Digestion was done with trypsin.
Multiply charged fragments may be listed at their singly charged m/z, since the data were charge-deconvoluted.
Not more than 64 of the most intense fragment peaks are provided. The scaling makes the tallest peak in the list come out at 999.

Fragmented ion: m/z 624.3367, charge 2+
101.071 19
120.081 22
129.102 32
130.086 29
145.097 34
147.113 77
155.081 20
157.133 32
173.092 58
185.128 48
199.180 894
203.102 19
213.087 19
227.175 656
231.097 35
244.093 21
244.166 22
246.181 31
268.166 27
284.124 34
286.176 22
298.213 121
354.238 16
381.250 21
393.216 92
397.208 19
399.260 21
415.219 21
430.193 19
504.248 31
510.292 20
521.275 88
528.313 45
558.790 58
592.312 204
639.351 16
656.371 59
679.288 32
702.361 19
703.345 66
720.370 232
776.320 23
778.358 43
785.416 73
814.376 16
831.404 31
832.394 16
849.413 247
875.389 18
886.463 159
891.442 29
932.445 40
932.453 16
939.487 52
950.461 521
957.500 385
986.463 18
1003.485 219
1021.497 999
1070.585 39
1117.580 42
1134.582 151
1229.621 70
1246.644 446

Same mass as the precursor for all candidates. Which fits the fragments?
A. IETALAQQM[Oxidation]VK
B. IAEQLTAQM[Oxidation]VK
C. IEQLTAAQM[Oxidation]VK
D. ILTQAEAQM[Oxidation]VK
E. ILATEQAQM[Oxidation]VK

E, namely ILATEQAQM[Oxidation]VK.

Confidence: very strong, 99%
Peaks accounted for: [(101.071, "imm Q"), (129.102, "y1-H2O"), (130.086, "y1-NH3"), (145.097, "internal AT-CO"), (147.113, "y1"), (155.081, "internal AT-H2O"), (157.133, "internal LA-CO"), (173.092, "internal AT"), (185.128, "internal LA"), (199.180, "a2"), (203.102, "internal TE-CO"), (213.087, "internal TE-H2O"), (227.175, "b2"), (231.097, "internal TE"), (246.181, "y2"), (268.166, "internal LAT-H2O"), (286.176, "internal LAT"), (298.213, "b3"), (381.250, "b4-H2O"), (393.216, "y3"), (399.260, "b4"), (415.219, "internal LATE"), (430.193, "internal ATEQ"), (504.248, "y4-NH3"), (510.292, "b5-H2O"), (521.275, "y4"), (528.313, "y5-CH4SO"), (558.790, "y10-H2O 2+"), (592.312, "y5"), (656.371, "y6-CH4SO"), (703.345, "y6-NH3"), (720.370, "y6"), (785.416, "y7-CH4SO"), (831.404, "y7-H2O"), (832.394, "y7-NH3"), (849.413, "y7"), (886.463, "y8-CH4SO"), (932.453, "y8-H2O"), (950.461, "y8"), (957.500, "y9-CH4SO"), (1003.485, "y9-H2O"), (1021.497, "y9"), (1070.585, "y10-CH4SO"), (1134.582, "y10")]